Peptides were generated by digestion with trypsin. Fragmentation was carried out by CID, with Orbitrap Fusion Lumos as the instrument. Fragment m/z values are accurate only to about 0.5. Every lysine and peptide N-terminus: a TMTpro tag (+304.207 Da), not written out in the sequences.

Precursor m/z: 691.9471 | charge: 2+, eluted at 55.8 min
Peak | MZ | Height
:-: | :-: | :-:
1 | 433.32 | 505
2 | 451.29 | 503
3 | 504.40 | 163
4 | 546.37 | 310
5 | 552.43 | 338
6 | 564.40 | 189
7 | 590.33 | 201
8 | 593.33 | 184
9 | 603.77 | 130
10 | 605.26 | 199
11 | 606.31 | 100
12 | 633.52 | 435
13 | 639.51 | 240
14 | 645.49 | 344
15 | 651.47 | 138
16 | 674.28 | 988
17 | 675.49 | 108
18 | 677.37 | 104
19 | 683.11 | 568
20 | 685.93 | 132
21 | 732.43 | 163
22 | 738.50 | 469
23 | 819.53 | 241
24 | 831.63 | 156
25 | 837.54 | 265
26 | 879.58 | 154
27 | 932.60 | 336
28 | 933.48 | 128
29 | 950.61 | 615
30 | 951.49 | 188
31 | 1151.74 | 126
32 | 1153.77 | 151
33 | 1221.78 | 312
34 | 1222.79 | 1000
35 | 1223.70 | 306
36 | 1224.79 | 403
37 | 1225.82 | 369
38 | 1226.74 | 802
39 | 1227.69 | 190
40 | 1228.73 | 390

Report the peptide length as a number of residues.
7 amino acid residues.

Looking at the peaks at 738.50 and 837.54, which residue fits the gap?
It works out to 99.04, which fits valine (V) (residue mass 99.07).

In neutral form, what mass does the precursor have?
Neutral mass: 1381.880 Da; formula: (m/z − 1.00728) × 2.

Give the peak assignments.
b1 (433.32) | y1 (451.29) | b2 (546.37) | y2 (552.43) | b3 (645.49) | y3 (651.47) | parent-H2O²⁺ (683.11) | b4 (732.43) | y4 (738.50) | y5-H2O (819.53) | b5 (831.63) | y5 (837.54) | b6 (932.60) | b6 M+1 (933.48) | y6 (950.61) | y6 M+1 (951.49)

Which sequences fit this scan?
QLVSVTK (prob. 0.99)